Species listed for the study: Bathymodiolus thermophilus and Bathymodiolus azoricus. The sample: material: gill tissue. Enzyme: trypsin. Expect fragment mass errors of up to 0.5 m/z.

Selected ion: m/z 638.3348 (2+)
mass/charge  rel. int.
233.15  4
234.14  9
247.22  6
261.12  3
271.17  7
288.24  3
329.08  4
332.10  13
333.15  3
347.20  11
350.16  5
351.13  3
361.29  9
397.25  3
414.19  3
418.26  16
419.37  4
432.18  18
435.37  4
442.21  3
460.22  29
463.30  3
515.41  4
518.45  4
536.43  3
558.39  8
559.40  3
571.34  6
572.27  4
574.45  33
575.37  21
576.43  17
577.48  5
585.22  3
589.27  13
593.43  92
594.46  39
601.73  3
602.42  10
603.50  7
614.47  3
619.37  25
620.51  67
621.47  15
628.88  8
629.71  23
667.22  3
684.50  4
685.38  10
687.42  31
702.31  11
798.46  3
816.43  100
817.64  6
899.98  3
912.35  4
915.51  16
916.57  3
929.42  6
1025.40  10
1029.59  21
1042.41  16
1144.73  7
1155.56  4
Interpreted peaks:
816.43 y7
574.45 y5
687.42 y6
460.22 b4 or y4
1029.59 y9
432.18 a4
915.51 y8
1042.41 b9
589.27 b5
702.31 b6
347.20 y3
1025.40 b9-NH3
685.38 b6-NH3
234.14 y2
361.29 b3
1144.73 y10
929.42 b8
571.34 b5-H2O
515.41 y9^2+
912.35 b8-NH3
916.57 y8 M+1
442.21 b4-H2O
Leading candidate: MDNVEINIISK (prob. 99%)
Elemental formula: C54H94N14O19S | Precursor error: +0.8 ppm | Share of listed intensity explained: 44% | Order not fixed by the main ion series: N7-I8, S10-K11